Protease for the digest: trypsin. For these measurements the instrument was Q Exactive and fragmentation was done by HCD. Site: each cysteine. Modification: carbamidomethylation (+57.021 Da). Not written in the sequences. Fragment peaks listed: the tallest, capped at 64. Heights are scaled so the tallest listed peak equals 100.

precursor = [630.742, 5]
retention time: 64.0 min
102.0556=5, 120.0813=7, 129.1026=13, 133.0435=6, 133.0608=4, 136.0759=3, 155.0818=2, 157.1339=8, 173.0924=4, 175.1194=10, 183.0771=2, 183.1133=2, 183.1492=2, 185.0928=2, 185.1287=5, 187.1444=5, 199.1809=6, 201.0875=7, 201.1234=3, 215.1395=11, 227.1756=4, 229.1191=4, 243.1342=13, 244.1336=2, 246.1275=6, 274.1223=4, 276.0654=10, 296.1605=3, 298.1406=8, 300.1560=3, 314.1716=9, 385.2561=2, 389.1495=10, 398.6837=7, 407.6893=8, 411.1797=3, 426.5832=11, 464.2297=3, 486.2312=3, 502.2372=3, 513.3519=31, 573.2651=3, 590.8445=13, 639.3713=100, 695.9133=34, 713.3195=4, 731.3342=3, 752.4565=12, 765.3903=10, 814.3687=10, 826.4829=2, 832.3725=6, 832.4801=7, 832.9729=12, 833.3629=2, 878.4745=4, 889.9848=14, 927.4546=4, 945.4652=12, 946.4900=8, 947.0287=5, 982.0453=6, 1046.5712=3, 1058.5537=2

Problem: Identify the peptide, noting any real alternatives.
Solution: KDGNASGTTLLEALDCILPPTRPTDKPLR, confident, 99%

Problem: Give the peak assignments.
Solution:
102.0556 → immonium E
133.0435 → immonium C(cam)
157.1339 → internal AL-CO
173.0924 → internal EA-CO
175.1194 → y1
183.0771 → internal EA-H2O
185.1287 → internal AL
187.1444 → internal TL-CO
199.1809 → internal LL-CO
201.0875 → internal EA
201.1234 → internal LD-CO
215.1395 → internal TL
227.1756 → internal LL
229.1191 → internal LD
243.1342 → internal LE
246.1275 → internal CI-CO
274.1223 → internal CI
276.0654 → internal DC
296.1605 → internal PPT
300.1560 → internal ALD
314.1716 → internal LEA
385.2561 → y3
389.1495 → internal LDC
407.6893 → b9-H2O^2
426.5832 → y11^3
464.2297 → b10-H2O^2
486.2312 → b5
502.2372 → internal LDCI
513.3519 → y4
573.2651 → b6
590.8445 → y10^2
639.3713 → y11^2
695.9133 → y12^2
713.3195 → b8-H2O
731.3342 → b8
752.4565 → y13^2
814.3687 → b9-H2O
826.4829 → y7
889.9848 → y15^2
927.4546 → b10-H2O
945.4652 → b10
982.0453 → y17^2
1046.5712 → y18^2
1058.5537 → b11

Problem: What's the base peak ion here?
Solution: m/z: 639.3713 | Ion: y11^2 | Description: the last 11 residues (PPTRPTDKPLR), charge 2+

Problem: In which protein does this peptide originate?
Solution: Elongation factor 1-alpha 1 (EEF1A1, P68104, Homo sapiens), residues 219 to 247; number of other genes with the same peptide: 1.